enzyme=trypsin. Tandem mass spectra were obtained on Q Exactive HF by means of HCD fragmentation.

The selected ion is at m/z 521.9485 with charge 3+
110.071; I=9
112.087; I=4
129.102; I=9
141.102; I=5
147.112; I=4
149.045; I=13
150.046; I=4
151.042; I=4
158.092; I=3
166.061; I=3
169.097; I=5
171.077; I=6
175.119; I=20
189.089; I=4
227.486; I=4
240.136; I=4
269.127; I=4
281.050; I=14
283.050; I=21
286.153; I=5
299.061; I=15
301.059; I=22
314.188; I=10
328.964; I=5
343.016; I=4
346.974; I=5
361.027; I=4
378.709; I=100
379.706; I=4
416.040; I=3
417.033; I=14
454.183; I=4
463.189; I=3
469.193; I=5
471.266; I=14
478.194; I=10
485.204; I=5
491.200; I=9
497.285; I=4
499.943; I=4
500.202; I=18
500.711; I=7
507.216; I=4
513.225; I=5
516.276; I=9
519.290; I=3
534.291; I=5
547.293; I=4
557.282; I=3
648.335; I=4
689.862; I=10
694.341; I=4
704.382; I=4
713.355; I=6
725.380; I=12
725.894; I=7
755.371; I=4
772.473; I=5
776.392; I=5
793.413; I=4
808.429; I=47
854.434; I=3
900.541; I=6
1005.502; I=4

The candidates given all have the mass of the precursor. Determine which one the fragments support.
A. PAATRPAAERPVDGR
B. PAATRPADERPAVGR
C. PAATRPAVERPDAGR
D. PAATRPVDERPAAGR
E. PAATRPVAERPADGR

D fits best.

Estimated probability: 99%
Assignments: 175.119 y1 | 471.266 y5 | 314.188 y6++ | 378.709 y7++ | 534.291 y10++ | 169.097 b2 | 240.136 b3 | 497.285 b5 | 808.429 b8 | 547.293 b10++ | 158.092 y1-NH3 | 286.153 y3-NH3 | 689.862 y13-NH3++ | 725.380 y14-NH3++ | 141.102 a2 | 516.276 precursor-NH3+++ | 112.087 immonium R-NH3